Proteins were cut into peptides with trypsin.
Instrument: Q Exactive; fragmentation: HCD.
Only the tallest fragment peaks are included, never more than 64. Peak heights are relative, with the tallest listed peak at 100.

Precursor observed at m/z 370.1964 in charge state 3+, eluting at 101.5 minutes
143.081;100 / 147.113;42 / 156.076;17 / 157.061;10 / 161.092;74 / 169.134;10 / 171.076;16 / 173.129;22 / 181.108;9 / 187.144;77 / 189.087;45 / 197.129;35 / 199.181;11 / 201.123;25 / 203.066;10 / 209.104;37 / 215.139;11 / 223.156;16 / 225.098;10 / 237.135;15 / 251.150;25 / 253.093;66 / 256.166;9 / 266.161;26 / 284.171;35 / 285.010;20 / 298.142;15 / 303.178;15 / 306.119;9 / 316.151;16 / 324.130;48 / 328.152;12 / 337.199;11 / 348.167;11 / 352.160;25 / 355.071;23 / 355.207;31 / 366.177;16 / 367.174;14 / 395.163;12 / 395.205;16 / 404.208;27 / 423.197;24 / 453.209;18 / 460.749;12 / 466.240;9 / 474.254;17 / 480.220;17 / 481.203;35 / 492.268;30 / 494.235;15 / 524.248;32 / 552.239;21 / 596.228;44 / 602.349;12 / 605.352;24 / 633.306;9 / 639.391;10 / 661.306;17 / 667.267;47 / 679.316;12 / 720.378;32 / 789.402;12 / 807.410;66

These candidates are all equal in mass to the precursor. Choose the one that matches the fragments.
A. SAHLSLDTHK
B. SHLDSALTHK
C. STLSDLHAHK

C; STLSDLHAHK. Compare the matched b and y ions: 2 for A, 4 for B and 11 for C.

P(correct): 99%
Fragment matches: 147.113 [y1], 161.092 [a2], 171.076 [b2-H2O], 189.087 [b2], 266.161 [y2-H2O], 284.171 [y2], 298.142 [internal LSD-H2O], 303.178 [y5 2+], 316.151 [internal LSD], 337.199 [y3-H2O], 355.207 [y3], 366.177 [internal DLH], 395.205 [y7-H2O 2+], 404.208 [y7 2+], 453.209 [internal SDLH], 460.749 [y8 2+], 474.254 [y4-H2O], 492.268 [y4], 605.352 [y5], 720.378 [y6], 789.402 [y7-H2O], 807.410 [y7]